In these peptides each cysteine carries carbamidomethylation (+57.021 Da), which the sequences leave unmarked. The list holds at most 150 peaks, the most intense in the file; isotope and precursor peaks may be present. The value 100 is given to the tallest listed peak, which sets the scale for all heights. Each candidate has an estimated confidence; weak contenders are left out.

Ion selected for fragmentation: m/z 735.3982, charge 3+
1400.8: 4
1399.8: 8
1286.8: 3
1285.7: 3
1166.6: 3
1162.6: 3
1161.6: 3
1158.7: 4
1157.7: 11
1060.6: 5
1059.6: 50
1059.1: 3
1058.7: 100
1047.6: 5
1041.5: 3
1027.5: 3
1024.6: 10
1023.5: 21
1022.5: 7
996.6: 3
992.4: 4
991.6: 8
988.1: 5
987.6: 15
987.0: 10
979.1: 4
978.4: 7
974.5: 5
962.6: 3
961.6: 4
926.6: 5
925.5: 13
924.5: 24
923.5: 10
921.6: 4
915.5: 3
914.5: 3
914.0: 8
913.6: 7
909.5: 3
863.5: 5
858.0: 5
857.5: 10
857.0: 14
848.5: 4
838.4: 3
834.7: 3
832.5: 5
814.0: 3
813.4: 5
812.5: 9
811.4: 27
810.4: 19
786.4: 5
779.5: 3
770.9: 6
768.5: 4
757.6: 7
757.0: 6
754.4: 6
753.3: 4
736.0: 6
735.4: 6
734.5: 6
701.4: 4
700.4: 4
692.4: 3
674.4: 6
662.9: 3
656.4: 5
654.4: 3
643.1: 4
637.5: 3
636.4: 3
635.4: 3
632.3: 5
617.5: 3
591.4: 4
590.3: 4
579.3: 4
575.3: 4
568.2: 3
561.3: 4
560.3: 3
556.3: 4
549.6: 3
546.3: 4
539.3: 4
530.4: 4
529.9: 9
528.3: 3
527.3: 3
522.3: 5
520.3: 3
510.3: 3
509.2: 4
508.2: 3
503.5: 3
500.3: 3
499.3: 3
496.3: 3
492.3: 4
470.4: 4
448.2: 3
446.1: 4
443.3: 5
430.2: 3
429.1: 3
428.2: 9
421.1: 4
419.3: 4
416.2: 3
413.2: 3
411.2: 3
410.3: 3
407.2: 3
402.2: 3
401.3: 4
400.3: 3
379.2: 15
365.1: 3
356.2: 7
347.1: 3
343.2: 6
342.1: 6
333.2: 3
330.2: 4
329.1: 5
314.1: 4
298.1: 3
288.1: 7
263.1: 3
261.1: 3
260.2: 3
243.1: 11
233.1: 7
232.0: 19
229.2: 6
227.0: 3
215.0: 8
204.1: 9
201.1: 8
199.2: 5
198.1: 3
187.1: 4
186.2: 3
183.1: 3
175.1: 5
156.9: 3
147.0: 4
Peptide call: ACFLSLLNQVPESLESLKR - firm, 99%
Mods: only the fixed ones; Formula: C97H162N26O30S; Calculated mass: 2203.1671 Da; Error: +2.6 ppm; Explained intensity: 27%; Bond coverage: 13 of 18; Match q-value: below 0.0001; Source protein: Tetratricopeptide TPR_2 repeat protein (Nmar_0681, A9A488); Protein positions: 145-163; Measured neutral mass: 2203.173 Da; Order taken from the database: A1-C2, S5-L6, S13-L14, E15-S16, L17-K18
Fragment assignments: 175.1 = y1 +R | 416.2 = y3 +LK | 632.3 = y5 +ES | 832.5 = y7 +SL | 961.6 = y8 +E | 1058.7 = y9 +P | 529.9 = y9^2 | 1157.7 = y10 +V | 1285.7 = y11 +Q | 1399.8 = y12 +N | 857.0 = y15^2 +SLL | 987.0 = y17^2 +FL | 232.0 = b2 +AC | 379.2 = b3 +F | 492.3 = b4 +L | 692.4 = b6 +SL | 1047.6 = b9 +LNQ | 561.3 = b5-H2O | 674.4 = b6-H2O | 204.1 = a2 | 962.6 = y8 M+1 | 1158.7 = y10 M+1 | 1286.8 = y11 M+1 | 1400.8 = y12 M+1

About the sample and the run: In terms of species, the sample is from Nitrosopumilus maritimus SCM1. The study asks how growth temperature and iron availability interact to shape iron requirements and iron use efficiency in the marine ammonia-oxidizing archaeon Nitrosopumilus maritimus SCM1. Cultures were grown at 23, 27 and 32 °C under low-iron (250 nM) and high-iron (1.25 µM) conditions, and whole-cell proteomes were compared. Conditions of this sample: strain: SCM1; material: whole cells; medium: trace metal clean medium with 1 mM ammonia. The proteins underwent trypsin digestion. The peptides were measured on Orbitrap Fusion. Expect fragment mass errors of up to 0.5 m/z.